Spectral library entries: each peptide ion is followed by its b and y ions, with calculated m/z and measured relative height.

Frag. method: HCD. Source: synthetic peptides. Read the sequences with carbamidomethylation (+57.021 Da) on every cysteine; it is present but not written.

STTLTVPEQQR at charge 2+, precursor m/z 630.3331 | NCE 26
175.119	1 y1+
189.087	2 b2+
290.135	5 b3+
303.178	1 y2+
329.169	2 y5++
378.704	1 y6++
403.219	3 b4+
429.227	1 y7++
431.236	2 y3+
485.769	1 y8++
504.266	5 b5+
536.293	1 y9++
560.279	1 y4+
603.335	3 b6+
657.331	100 y5+
756.400	20 y6+
857.448	33 y7+
970.532	6 y8+
1071.579	3 y9+

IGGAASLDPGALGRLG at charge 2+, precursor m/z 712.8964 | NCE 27
171.113	2 b2+
228.134	9 b3+
299.171	9 b4+
345.224	1 y3+
370.208	9 b5+
370.724	2 y8++
402.246	11 y4+
428.238	1 y9++
457.241	6 b6+
484.780	1 y10++
515.330	7 y5+
528.296	1 y11++
563.814	1 y12++
570.325	4 b7+
586.367	2 y6+
599.333	1 y13++
618.838	3 b14++
627.844	2 y14++
643.389	3 y7+
656.354	2 y15++
675.380	2 b15++
685.352	19 b8+
740.441	100 y8+
839.426	1 b10+
855.468	29 y9+
910.463	2 b11+
968.552	14 y10+
1023.547	2 b12+
1055.584	27 y11+
1126.621	14 y12+
1197.659	1 y13+
1236.670	1 b14+
1254.680	1 y14+
1311.702	3 y15+

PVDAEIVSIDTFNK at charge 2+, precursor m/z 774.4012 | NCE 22
147.113	11 y1+
197.128	16 b2+
261.156	7 y2+
312.155	15 b3+
383.193	12 b4+
509.272	7 y4+
512.235	100 b5+
624.299	10 y5+
625.319	31 b6+
724.388	26 b7+
737.383	10 y6+
811.420	7 b8+
824.415	54 y7+
923.483	30 y8+
924.504	13 b9+
1036.567	17 y9+
1165.610	10 y10+
1236.647	5 y11+
1351.674	22 y12+

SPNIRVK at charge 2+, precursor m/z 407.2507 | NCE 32
147.113	16 y1+
185.092	15 b2+
246.181	3 y2+
284.664	3 b5++
299.135	2 b3+
315.208	5 y5++
334.198	2 b6++
363.735	100 y6++
402.282	17 y3+
515.366	34 y4+
568.320	8 b5+
629.409	98 y5+
667.389	2 b6+
726.462	11 y6+

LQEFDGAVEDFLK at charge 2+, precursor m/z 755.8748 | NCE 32
147.113	13 y1+
242.150	100 b2+
260.197	10 y2+
371.193	33 b3+
407.265	22 y3+
518.261	2 b4+
522.292	25 y4+
570.782	1 y10++
651.335	30 y5+
699.333	1 y12++
750.403	27 y6+
761.346	1 b7+
821.440	10 y7+
878.462	53 y8+
993.489	43 y9+
1104.484	1 b10+
1140.557	46 y10+
1269.600	69 y11+
1397.658	1 y12+

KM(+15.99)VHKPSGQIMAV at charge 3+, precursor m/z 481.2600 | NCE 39
118.086	100 y1+
189.123	69 y2+
276.138	9 b2+
320.164	5 y3+
375.206	7 b3+
441.237	4 b8++
505.266	62 b9++
512.265	25 b4+
561.808	25 b10++
640.360	13 b5+
881.466	5 b8+
1009.525	11 b9+

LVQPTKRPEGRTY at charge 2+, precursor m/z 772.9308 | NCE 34
182.081	15 y1+
213.160	39 b2+
341.218	37 b3+
496.251	100 y4+
503.775	17 y8++
602.825	55 y10++
631.870	61 b11++
666.855	34 y11++
682.394	19 b12++
716.389	23 y12++
722.347	69 y6+
823.515	21 b7+
1049.610	71 b9+
1204.643	28 y10+